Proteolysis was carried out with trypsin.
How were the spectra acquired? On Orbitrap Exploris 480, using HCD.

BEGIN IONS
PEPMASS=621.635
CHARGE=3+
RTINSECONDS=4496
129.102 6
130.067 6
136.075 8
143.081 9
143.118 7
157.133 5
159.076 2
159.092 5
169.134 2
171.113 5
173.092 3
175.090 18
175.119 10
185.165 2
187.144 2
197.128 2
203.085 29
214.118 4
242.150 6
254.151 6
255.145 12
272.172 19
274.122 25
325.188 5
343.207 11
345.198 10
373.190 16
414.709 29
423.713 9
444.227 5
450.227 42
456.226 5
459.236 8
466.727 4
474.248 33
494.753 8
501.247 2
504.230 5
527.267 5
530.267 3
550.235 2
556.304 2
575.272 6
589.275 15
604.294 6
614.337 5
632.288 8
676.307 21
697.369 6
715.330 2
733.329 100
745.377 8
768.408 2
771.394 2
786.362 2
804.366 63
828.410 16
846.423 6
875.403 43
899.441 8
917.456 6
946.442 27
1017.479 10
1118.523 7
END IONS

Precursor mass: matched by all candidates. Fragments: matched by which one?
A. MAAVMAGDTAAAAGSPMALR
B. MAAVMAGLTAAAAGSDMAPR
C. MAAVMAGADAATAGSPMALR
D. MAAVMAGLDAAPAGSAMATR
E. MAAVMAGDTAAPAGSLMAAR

B
Compare the matched b and y ions: 7 for A, 21 for B, 7 for C, 10 for D and 7 for E.

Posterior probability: 99%
Peaks accounted for: 733.329 -> y7 | 804.366 -> y8 | 875.403 -> y9 | 474.248 -> y4 | 203.085 -> b2 | 946.442 -> y10 | 274.122 -> b3 | 676.307 -> y6 | 272.172 -> y2 | 175.090 -> a2 | 828.410 -> b9-H2O | 373.190 -> b4 | 589.275 -> y5 | 255.145 -> y2-NH3 | 343.207 -> y3 | 175.119 -> y1 | 345.198 -> a4 | 1017.479 -> y11 | 143.081 -> int(AA) | 745.377 -> b8 | 899.441 -> b10-H2O | 632.288 -> b7 | 1118.523 -> y12 | 143.118 -> int(AV-CO) | 575.272 -> b6 | 846.423 -> b9 | 917.456 -> b10 | 242.150 -> int(AAV) | 604.294 -> a7 | 504.230 -> b5 | 171.113 -> int(AV) | 214.118 -> int(AAA) | 173.092 -> int(TA) | 786.362 -> y8-H2O